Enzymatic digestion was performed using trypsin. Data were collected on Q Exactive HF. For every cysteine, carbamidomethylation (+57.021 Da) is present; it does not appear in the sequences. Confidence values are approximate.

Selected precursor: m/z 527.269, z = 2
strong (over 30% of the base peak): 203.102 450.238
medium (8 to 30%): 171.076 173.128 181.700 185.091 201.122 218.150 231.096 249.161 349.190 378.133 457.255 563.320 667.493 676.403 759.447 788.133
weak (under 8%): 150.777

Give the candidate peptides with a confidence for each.
TEM[Oxidation]LLTMAK [firm]

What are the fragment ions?
y2-17 at 201.122, a2 at 203.102, y2 at 218.150, b2 at 231.096, y3 at 349.190, b3 at 378.133, y4 at 450.238, y5 at 563.320, y6 at 676.403, y7-64 at 759.447

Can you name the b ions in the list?
b2 and b3.

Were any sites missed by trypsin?
It has none.

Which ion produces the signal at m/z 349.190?
The peak at m/z 349.190 is y3: the last 3 residues (MAK), charge 1+.